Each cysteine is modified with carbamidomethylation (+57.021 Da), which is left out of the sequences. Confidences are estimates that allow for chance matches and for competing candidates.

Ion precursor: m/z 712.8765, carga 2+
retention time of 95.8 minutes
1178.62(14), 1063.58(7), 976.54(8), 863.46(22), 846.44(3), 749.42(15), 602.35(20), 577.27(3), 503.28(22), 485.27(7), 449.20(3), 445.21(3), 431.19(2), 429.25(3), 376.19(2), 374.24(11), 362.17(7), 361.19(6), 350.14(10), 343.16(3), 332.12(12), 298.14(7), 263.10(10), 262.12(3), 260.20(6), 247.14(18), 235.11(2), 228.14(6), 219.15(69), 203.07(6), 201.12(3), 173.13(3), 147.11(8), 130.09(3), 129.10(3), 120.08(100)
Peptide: VFDSLNFVENLK
Certainty: near certain
Mods: none; Elemental formula: C66H101N15O20; Error: +2.6 ppm; Matched intensity: 96%; Backbone bonds with an ion: 10 of 11; Protein: pyruvate carboxylase (BN1205_032410, V4YQK1)
Peak labels:
* 120.08 = immonium F
* 129.10 = y1-H2O
* 130.09 = y1-NH3
* 147.11 = y1
* 173.13 = SL-CO internal
* 201.12 = SL internal
* 203.07 = DS internal
* 219.15 = a2
* 228.14 = LN internal
* 235.11 = FD-CO internal
* 247.14 = b2
* 260.20 = y2
* 262.12 = NF internal
* 263.10 = FD internal
* 332.12 = FDS-H2O internal
* 343.16 = VEN internal
* 350.14 = FDS internal
* 361.19 = NFV internal
* 362.17 = b3
* 374.24 = y3
* 376.19 = FVE internal
* 431.19 = b4-H2O
* 449.20 = b4
* 485.27 = y4-H2O
* 503.28 = y4
* 602.35 = y5
* 749.42 = y6
* 846.44 = y7-NH3
* 863.46 = y7
* 976.54 = y8
* 1063.58 = y9
* 1178.62 = y10

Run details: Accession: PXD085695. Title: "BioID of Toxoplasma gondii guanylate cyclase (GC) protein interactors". Species of origin: Toxoplasma gondii RH. Sample details: strain: RH; material: tachyzoites (purified from human foreskin fibroblasts); treatment: biotin 160 µM; time: 18 h; medium: D10 medium on human foreskin fibroblasts; extract: streptavidin pull-down of biotinylated proteins, on-bead trypsin digest. The enzyme used for digestion was trypsin. Spectra from Q Exactive.